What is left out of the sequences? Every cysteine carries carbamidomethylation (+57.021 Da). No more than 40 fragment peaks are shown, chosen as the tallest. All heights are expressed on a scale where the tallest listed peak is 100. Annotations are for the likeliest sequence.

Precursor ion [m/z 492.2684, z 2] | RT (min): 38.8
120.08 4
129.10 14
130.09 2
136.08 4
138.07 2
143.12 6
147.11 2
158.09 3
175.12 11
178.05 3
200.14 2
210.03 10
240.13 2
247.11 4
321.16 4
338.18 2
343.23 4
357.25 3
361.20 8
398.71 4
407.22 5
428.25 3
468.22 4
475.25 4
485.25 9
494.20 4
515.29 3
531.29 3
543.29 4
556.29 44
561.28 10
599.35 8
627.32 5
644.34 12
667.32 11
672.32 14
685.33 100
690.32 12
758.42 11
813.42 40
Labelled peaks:
y5	685.33
y4	556.29
y6	813.42
y1	175.12
y5-H2O	667.32
y3	485.25
a2	143.12
y6++	407.22
y3-NH3	468.22
immonium Y	136.08
y6-NH3++	398.71
y2-NH3	321.16
immonium F	120.08
b4	428.25
y1-NH3	158.09
y2	338.18
Putative peptide: GLKEAFYR
Reliability: 99%
Could also be: none close
Modifications: none
Precursor error: -1.4 ppm
Intensity explained: 63%
Bonds covered: 6 of 7
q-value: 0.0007
From protein: Translocon Sec61/SecY plug domain-containing protein (CHLRE_03g171350v5, A8IEL6)
Location: 231-238
Measured neutral mass: 982.522 Da
Order not shown by the fragments: G1-L2

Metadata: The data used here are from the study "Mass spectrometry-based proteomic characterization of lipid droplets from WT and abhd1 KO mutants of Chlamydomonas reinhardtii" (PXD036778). The sample is from Chlamydomonas reinhardtii. The sample: material: isolated lipid droplets; treatment: nitrogen starvation; genotype: abhd1-1 knockout. Protease for the digest: trypsin. Instrument: Q Exactive HF.